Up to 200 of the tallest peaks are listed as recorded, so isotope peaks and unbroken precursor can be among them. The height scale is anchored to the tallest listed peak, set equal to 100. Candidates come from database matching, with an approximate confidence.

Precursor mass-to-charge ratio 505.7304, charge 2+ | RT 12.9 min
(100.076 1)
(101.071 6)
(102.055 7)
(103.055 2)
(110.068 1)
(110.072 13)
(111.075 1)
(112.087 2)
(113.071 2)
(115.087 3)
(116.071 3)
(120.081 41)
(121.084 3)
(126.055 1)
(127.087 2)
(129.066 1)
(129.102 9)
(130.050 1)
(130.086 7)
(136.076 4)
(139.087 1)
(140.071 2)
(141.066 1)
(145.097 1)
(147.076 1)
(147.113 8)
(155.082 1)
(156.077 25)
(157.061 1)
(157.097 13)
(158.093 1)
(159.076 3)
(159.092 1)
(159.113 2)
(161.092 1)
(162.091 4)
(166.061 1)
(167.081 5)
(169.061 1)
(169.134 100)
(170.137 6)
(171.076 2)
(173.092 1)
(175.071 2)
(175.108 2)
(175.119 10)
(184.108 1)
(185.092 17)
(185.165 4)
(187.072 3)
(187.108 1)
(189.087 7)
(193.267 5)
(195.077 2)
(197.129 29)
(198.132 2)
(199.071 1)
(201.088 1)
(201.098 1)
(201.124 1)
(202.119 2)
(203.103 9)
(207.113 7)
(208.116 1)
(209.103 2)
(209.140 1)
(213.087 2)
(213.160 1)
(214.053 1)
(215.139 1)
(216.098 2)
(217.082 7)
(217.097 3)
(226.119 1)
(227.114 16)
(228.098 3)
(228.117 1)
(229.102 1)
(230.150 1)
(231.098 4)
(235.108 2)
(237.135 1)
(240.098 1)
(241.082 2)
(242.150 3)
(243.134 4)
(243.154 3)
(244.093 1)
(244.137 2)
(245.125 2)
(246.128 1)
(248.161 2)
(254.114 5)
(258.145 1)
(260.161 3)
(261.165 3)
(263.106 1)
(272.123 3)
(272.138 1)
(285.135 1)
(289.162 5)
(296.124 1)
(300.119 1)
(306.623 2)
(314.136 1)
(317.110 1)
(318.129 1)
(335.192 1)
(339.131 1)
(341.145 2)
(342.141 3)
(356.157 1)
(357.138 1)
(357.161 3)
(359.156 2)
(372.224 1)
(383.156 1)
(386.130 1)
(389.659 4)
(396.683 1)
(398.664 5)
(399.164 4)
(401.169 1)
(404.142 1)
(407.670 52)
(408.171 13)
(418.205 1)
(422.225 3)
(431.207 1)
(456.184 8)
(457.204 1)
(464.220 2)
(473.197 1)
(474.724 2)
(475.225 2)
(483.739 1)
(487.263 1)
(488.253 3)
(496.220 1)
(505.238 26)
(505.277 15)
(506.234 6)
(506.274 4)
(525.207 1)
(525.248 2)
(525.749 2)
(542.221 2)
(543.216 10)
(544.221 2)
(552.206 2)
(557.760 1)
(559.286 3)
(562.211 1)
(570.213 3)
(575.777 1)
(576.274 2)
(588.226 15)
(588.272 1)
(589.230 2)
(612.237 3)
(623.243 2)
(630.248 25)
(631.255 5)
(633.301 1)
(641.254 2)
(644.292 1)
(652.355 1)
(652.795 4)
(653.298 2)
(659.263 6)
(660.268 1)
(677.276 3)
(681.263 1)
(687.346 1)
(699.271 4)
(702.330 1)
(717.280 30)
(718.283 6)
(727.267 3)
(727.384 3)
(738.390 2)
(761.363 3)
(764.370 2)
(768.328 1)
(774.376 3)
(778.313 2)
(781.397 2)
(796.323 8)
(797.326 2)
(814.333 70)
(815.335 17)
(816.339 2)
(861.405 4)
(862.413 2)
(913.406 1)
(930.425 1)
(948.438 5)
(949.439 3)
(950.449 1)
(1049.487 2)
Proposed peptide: PVPSSSGGDAH
Conf.: firm
Chemical formula: C41H63N13O17
Theoretical neutral mass: 1009.4465 Da
Error: -0.2 ppm
Intensity explained: 56%
Protein: Presequence protease, mitochondrial (PITRM1, Q5JRX3)
Protein positions: 821-831
Organism: Homo sapiens
Neutral mass: 1009.446 Da
Ion assignments: H immonium 110.072, H immonium iso1 111.075, int(SS-CO) 147.076, y1 156.077, int(SS-H2O) 157.061, int(PS-CO) 157.097, int(DA-CO) 159.076, int(PS-H2O) 167.081, a2 169.134, a2 iso1 170.137, int(SS) 175.071, int(PS) 185.092, int(DA) 187.072, b2 197.129, b2 iso1 198.132, y2-H2O 209.103, y2 227.114, y2 iso1 228.117, int(GDA) 244.093, int(PSS-H2O) 254.114, y6-H2O²⁺ 263.106, int(PSS) 272.123, y7-H2O²⁺ 306.623, int(SGGD) 317.110, y3 342.141, int(PSSS) 359.156, y9-H2O²⁺ 398.664, y9-H2O²⁺ iso1 399.164, y9²⁺ 407.670, y9²⁺ iso1 408.171, y5 456.184, y10²⁺ 457.204, int(PSSSGG) 473.197, y6-H2O 525.207, y6 543.216, y6 iso1 544.221, y7-H2O 612.237, y7 630.248, y7 iso1 631.255, y8-H2O 699.271, y8 717.280, y8 iso1 718.283, y9-H2O 796.323, y9-H2O iso1 797.326, y9 814.333, y9 iso1 815.335, y9 iso2 816.339, y10 913.406

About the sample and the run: The sample analysed here came from Homo sapiens. Sample conditions: material: saliva; clinical group: healthy; fraction: 7. Precursors were fragmented using HCD.